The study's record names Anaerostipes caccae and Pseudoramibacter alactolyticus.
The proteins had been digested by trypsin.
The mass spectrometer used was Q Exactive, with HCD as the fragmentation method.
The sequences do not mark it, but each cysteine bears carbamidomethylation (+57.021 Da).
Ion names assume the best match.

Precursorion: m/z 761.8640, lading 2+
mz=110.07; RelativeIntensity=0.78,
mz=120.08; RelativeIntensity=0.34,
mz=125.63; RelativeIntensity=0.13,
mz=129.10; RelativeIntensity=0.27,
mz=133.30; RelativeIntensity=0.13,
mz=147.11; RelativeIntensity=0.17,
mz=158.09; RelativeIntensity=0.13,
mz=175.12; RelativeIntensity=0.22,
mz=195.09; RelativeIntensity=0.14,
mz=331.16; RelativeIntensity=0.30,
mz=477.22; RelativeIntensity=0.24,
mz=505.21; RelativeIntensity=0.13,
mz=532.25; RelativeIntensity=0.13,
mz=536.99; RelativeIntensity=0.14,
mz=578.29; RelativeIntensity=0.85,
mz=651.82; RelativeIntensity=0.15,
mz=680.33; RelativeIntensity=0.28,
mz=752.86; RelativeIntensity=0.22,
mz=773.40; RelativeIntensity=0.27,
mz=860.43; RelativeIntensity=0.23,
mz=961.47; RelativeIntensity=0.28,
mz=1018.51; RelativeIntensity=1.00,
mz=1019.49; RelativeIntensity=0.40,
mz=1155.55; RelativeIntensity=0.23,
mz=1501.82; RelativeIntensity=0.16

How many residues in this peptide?
A total of 13 residues.

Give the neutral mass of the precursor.
1521.713 Da, which is the difference m/z − 1.00728 multiplied by 2.

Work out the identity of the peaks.
175.12 [y(1)], 773.40 [y(6)], 860.43 [y(7)], 961.47 [y(8)], 1018.51 [y(9)], 1155.55 [y(10)], 578.29 [y(10) 2+], 651.82 [y(11) 2+], 680.33 [y(12) 2+], 505.21 [b(4)], 158.09 [y(1)-NH3], 477.22 [a(4)], 752.86 [prec-H2O 2+], 195.09 [internal-HG], 110.07 [H immonium], 120.08 [F immonium]

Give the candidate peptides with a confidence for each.
YGFHGTSHQFVSR
Assignment confidence: high

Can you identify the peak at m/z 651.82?
The ion y(11) 2+ accounts for m/z 651.82: the last 11 residues (FHGTSHQFVSR), charge 2+.

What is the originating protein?
Acetate kinase (ackA, B0M9X0, Anaerostipes caccae), residues 178 to 190.